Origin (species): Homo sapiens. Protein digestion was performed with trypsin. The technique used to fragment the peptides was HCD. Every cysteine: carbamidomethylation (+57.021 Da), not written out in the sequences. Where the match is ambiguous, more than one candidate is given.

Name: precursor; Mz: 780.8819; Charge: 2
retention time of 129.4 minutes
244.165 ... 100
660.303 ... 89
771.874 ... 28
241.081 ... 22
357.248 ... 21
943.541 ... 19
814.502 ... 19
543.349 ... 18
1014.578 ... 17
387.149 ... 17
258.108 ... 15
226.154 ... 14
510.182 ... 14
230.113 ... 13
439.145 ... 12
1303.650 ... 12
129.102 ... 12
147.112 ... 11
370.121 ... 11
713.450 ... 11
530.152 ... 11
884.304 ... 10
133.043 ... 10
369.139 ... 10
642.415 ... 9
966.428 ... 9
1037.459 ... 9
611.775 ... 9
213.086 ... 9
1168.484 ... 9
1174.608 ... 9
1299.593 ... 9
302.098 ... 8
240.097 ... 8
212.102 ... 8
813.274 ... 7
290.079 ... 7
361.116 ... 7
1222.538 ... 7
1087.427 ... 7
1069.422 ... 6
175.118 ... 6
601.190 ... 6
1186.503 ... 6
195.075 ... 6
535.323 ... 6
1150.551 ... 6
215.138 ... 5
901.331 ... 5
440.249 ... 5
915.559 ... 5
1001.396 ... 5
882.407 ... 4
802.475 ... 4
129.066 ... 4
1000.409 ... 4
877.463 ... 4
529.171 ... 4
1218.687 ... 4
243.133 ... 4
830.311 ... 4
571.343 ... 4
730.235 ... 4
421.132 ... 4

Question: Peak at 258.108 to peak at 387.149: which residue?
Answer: A difference of 129.041 is observed; it matches glutamate (E), residue mass 129.043.

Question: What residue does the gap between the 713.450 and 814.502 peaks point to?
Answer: A residue mass of 101.048, that of threonine (T), matches the observed gap of 101.052.

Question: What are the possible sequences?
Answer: QEECAETAVSVIPK 99%

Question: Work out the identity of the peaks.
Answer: 129.102 (y_1-H2O); 133.043 (Imm-C(cam)); 147.112 (y_1); 226.154 (y_2-H2O); 230.113 (a_2); 240.097 (b_2-H2O); 241.081 (b_2-NH3); 244.165 (y_2); 258.108 (b_2); 290.079 (internal EC); 357.248 (y_3); 361.116 (internal ECA); 369.139 (b_3-H2O); 370.121 (b_3-NH3); 387.149 (b_3); 529.171 (b_4-H2O); 530.152 (b_4-NH3); 543.349 (y_5); 601.190 (b_5-NH3); 642.415 (y_6); 713.450 (y_7); 730.235 (b_6-NH3); 771.874 (precursor-H2O++); 814.502 (y_8); 901.331 (b_8-H2O); 943.541 (y_9); 1000.409 (b_9-H2O); 1014.578 (y_10); 1087.427 (b_10-H2O); 1174.608 (y_11); 1186.503 (b_11-H2O); 1299.593 (b_12-H2O); 1303.650 (y_12)

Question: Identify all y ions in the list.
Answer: y1, y2, y3, y5, y6, y7, y8, y9, y10, y11 and y12.

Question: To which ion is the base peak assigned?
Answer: The peak at m/z 244.165 comes from y_2, that is, the last 2 residues (PK), charge 1+.